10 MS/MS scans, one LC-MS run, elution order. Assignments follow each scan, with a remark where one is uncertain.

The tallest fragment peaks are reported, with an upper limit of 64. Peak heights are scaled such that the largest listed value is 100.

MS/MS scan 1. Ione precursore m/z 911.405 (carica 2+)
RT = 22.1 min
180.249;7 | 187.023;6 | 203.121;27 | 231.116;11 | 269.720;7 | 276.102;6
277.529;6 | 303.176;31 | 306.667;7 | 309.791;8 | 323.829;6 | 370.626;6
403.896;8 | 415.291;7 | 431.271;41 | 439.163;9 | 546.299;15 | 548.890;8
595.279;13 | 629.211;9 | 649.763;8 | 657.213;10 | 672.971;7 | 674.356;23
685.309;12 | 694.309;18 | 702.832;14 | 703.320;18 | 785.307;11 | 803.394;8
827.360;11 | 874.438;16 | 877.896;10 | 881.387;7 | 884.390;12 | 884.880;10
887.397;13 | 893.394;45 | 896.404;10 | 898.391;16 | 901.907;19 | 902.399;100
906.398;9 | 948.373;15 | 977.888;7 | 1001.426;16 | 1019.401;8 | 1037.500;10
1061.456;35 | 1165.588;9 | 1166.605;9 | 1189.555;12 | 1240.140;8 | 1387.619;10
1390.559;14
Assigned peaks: y2 303.176, y3 431.271, y4 546.299, y5 674.356, y6 803.394, y7 874.438, y8 1037.500, y9 1165.588, b2 231.116, b6 657.213, b7 785.307, b8 948.373, b9 1019.401, a2 203.121, precursor-H2O^2+ 902.399
Plausible peptides:
  MVADSEKYAEQDKQR and an aluminium ion in place of three protons (+23.958 Da), position not fixed by the fragments, probability 90%

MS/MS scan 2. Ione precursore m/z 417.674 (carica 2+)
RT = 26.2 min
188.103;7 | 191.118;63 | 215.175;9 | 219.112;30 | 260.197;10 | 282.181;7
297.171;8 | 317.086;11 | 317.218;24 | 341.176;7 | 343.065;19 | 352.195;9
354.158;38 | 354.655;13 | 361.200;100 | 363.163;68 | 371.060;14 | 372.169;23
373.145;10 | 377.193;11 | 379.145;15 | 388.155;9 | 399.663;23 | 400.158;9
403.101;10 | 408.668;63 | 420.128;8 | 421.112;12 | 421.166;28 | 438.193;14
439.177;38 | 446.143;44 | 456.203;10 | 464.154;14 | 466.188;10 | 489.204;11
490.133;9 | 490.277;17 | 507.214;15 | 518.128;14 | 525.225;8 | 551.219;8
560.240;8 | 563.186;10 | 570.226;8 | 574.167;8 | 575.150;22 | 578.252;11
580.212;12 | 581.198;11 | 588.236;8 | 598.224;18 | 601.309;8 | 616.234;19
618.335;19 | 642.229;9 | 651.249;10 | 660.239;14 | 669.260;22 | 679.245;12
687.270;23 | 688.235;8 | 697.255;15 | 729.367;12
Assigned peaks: y2 260.197, y3 317.218, y4 456.203, y5 616.234, y6 687.270, b2 219.112, b3 379.145, b4 518.128, b5 575.150, b6 688.235, y4-H2O 438.193, y4-NH3 439.177, y5-H2O 598.224, y6-H2O 669.260, a2 191.118, a4 490.133, a6 660.239, precursor-H2O^2+ 408.668, int(AC(cam)D(al)) 371.060
Plausible peptides:
  FAC(cam)DGLK plus an aluminium ion in place of three protons (+23.958 Da), site not determined, probability 90%

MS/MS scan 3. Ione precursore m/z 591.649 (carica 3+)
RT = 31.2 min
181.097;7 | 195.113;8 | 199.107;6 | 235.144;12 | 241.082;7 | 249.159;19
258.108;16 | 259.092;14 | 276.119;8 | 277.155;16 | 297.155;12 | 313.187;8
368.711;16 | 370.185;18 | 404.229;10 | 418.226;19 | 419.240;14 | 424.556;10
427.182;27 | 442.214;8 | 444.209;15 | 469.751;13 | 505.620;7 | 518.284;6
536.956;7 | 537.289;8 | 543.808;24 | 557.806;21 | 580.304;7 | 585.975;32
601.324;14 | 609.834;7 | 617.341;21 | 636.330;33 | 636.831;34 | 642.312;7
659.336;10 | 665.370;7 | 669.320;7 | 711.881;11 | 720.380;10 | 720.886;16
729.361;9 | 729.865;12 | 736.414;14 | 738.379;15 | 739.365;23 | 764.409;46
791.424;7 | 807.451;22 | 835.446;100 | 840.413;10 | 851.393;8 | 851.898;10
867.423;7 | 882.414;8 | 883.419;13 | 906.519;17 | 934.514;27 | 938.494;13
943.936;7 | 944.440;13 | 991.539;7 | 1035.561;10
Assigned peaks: y2 276.119, y4 444.209, y7 738.379, y9 938.494, y9^2+ 469.751, b3 419.240, b5 617.341, b6 764.409, b7 835.446, b7^2+ 418.226, b8 934.514, b9 1035.561, b9^2+ 518.284, b11^2+ 601.324, b12^2+ 665.370, y2-H2O 258.108, y2-NH3 259.092, y4-NH3 427.182, b10-H2O^2+ 557.806, a2 235.144, a6 736.414, a7 807.451, a8 906.519, precursor-NH3^3+ 585.975, int(PT-H2O) 181.097, int(PT) 199.107, int(PAQ) 297.155
Plausible peptides:
  YVRPTFAVTPS(-h2o)KPAQE, probability 40%

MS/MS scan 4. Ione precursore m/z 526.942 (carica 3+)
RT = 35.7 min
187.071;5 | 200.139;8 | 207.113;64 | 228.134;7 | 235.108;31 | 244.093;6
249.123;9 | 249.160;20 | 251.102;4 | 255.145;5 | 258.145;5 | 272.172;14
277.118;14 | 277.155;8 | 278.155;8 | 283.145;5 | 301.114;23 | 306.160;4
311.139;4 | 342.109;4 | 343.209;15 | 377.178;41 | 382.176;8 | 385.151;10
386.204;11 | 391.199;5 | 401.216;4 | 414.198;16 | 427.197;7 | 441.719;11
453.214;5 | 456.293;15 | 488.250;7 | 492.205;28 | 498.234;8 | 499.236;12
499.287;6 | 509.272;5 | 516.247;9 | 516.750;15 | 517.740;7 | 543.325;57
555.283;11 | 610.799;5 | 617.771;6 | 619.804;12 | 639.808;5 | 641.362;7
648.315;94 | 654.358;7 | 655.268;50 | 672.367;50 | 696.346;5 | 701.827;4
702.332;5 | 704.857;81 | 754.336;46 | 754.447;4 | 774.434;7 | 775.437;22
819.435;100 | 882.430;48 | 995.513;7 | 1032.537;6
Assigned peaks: y3 377.178, y4 492.205, y5 655.268, y6 754.336, y7 882.430, y7^2+ 441.719, y8 995.513, y9^2+ 555.283, y10^2+ 619.804, y11^2+ 648.315, y12^2+ 704.857, y10-H2O^2+ 610.799, y12-NH3^2+ 696.346, int(GEN) 301.114, int(LGEN) 414.198
Plausible peptides:
  GLLGENIKVYN(deam)SDR, probability 99%
Bond coverage: 10 of 13
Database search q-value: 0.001

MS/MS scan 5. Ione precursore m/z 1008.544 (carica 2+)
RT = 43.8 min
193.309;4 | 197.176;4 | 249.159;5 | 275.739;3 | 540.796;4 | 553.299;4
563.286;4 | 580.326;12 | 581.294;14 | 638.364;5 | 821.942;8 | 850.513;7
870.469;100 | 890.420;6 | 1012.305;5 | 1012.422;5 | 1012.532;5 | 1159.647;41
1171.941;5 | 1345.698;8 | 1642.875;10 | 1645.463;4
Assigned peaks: y6 638.364, y8 850.513, y11 1159.647, y11^2+ 580.326, y13 1345.698, y16 1642.875, y16^2+ 821.942, y17^2+ 870.469, a2 249.159, int(PPSIGE) 581.294
Plausible peptides:
  YIPPSIGEPPDVLPTPAPR, probability 90%
Bond coverage: 6 of 18
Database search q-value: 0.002
Cleavage: one end was not made by the enzyme

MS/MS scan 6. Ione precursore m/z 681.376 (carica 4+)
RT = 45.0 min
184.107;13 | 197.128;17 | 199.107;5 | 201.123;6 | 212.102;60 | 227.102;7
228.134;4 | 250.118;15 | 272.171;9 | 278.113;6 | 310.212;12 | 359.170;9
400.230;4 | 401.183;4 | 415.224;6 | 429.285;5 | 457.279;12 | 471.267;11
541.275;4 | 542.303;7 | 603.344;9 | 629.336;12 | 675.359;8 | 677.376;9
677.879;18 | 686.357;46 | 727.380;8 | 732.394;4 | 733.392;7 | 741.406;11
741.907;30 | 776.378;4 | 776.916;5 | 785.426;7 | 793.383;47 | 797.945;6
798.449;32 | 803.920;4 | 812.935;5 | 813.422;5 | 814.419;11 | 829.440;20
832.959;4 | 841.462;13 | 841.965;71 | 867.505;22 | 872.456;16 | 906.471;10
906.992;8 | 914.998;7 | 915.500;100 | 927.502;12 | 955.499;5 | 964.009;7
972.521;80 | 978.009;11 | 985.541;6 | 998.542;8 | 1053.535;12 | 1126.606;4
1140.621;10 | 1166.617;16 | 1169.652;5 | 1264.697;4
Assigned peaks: y2 272.171, y3 400.230, y4 471.267, y5 542.303, y6 629.336, y7 686.357, y8 785.426, y9 872.456, y10 985.541, y12 1169.652, y16^2+ 798.449, b2 278.113, b7 814.419, b8 927.502, b9 998.542, b10 1126.606, b13^2+ 727.380, b14^2+ 776.916, b15-NH3^2+ 803.920, a2 250.118
Plausible peptides:
  NYPRPSVIAQAQQVALLSVGSAAQPR via the M+1 peak, probability 99%
Bond coverage: 16 of 25
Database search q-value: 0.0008

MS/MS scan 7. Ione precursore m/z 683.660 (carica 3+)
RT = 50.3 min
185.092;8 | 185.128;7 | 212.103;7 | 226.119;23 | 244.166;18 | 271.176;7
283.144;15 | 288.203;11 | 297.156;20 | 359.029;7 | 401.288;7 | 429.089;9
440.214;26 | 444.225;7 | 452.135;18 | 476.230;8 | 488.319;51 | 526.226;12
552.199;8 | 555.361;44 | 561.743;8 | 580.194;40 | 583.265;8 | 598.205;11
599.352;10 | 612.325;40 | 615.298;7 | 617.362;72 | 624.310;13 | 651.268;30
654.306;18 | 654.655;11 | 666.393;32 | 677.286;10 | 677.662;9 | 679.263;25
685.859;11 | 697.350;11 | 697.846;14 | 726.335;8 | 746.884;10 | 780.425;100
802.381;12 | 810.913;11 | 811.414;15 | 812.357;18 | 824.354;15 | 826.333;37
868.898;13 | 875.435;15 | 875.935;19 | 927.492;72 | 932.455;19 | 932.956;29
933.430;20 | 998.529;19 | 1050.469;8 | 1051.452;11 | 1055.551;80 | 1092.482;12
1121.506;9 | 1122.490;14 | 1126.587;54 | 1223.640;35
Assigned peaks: y2 288.203, y3 401.288, y4 488.319, y5 617.362, y6 780.425, y7 927.492, y8 998.529, y9 1055.551, y10 1126.587, y11 1223.640, y11^2+ 612.325, y12^2+ 685.859, b2 185.092, b4 452.135, b5 580.194, b6 679.263, b7 826.333, b10 1051.452, b11 1122.490, y2-NH3 271.176, y5-H2O 599.352, a5 552.199, a6 651.268, precursor-H2O^3+ 677.662, int(PN) 212.103, int(PAG) 226.119, int(PAGA) 297.156, int(PAGAF) 444.225
Plausible peptides:
  SPNEQVFPAGAFYESILR plus an aluminium ion in place of three protons (+23.958 Da), site not determined, probability 90%

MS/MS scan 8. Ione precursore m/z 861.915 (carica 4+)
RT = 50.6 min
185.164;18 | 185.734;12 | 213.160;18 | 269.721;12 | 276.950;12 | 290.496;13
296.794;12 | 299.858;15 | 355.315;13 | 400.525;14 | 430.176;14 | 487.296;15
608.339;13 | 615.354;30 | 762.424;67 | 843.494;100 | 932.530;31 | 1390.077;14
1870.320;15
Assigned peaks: y4 487.296, y5 615.354, y6 762.424, y8 932.530, b2 213.160, a2 185.164
Plausible peptides:
  IVNPEATEEEVQRAVDADWDDEGIFQQALR via the M+1 peak, probability 60%

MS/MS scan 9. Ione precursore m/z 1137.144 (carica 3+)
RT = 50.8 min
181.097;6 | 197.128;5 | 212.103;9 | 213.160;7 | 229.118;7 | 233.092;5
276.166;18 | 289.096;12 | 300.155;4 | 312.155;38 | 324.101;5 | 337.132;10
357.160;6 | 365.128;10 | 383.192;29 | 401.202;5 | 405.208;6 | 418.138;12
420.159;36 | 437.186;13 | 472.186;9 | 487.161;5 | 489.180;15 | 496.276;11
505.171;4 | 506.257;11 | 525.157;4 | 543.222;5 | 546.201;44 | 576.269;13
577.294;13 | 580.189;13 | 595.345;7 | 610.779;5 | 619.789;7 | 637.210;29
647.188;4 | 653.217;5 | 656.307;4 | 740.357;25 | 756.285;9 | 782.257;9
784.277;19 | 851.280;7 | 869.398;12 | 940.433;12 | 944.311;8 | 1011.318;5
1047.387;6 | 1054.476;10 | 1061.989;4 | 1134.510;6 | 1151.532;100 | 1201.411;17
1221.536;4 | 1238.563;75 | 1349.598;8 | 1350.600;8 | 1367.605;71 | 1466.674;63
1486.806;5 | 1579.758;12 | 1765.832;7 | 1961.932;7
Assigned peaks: y2 276.166, y3 405.208, y4 506.257, y5 577.294, y6 740.357, y7 869.398, y8 940.433, y9 1054.476, y10 1151.532, y10^2+ 576.269, y11 1238.563, y11^2+ 619.789, y12 1367.605, y13 1466.674, y14 1579.758, y16 1765.832, y18 1961.932, b3 420.159, b4 580.189, b5 637.210, b6 784.277, b7 944.311, b9 1201.411, y10-NH3 1134.510, y11-NH3 1221.536, y11-H2O^2+ 610.779, y12-H2O 1349.598, a6 756.285, int(PV) 197.128, int(PN) 212.103, int(IV) 213.160, int(VE) 229.118, int(C(cam)Q) 289.096, int(DAI) 300.155, int(PVD) 312.155, int(YC(cam)) 324.101, int(C(cam)PV) 357.160, int(C(cam)GF) 365.128, int(PVDA) 383.192, int(C(cam)QE) 418.138, int(IYC(cam)) 437.186, int(C(cam)PVD) 472.186, int(PVDAI) 496.276, int(C(cam)QES) 505.171, int(C(cam)GFC(cam)) 525.157, int(PVDAIV) 595.345, y12-H2O iso1 1350.600
Plausible peptides:
  C(pyrocam)IYC(cam)GFC(cam)QESC(cam)PVDAIVESPNAEYATETR, probability 70%

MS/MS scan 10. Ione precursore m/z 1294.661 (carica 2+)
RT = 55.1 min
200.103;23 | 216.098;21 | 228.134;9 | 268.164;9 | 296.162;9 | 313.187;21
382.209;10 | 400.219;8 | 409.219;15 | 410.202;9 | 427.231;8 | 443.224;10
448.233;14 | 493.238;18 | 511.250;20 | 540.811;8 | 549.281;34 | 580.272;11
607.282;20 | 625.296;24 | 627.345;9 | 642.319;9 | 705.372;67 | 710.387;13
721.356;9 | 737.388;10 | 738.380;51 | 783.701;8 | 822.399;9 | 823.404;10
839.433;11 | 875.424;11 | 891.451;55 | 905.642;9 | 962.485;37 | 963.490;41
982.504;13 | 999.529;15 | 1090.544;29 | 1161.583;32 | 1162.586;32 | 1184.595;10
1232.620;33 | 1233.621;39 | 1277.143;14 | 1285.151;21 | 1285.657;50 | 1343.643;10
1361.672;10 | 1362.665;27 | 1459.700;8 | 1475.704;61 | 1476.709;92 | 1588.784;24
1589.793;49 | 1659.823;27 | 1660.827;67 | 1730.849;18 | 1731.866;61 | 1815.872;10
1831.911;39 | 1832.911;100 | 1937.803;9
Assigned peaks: y3 448.233, y4 549.281, y6 705.372, y7 891.451, y8 962.485, y9 1090.544, y10 1161.583, y11 1232.620, y12 1361.672, y13 1475.704, y14 1588.784, y15 1659.823, y16 1730.849, y17 1831.911, b2 200.103, b3 313.187, b4 427.231, b6 642.319, y12-H2O 1343.643, b3-NH3 296.162, b4-H2O 409.219, b4-NH3 410.202, b5-NH3 511.250, b6-NH3 625.296, b7-H2O 737.388, b7-NH3 738.380, b8-NH3 839.433, precursor-NH3^2+ 1285.151, int(NT) 216.098, int(LN) 228.134, int(ALNT) 400.219, int(LNTN) 443.224, y8 iso1 963.490, y10 iso1 1162.586, y11 iso1 1233.621, precursor-NH3^2+ iso1 1285.657, y12 iso1 1362.665, y13 iso1 1476.709, y14 iso1 1589.793, y15 iso1 1660.827, y16 iso1 1731.866, y17 iso1 1832.911
Plausible peptides:
  QALNTNITAAINEAAQAWGVTC(cam)LR via the M+2 peak, probability 99%
Bond coverage: 18 of 23
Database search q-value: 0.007

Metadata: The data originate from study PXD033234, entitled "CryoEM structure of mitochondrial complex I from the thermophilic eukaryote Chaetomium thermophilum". The origin of the sample is Thermochaetoides thermophila. Purified complex I reduced with TCEP, alkylated with IAA, digested on S-Trap, C18 desalted; nanoLC on 50 cm C18 column, 45 min gradient, Orbitrap Fusion Lumos data-dependent HCD. Sample details: material: purified mitochondrial complex I. Proteolysis was carried out with trypsin. MS2 spectra: HCD, acquired on Orbitrap Fusion Lumos.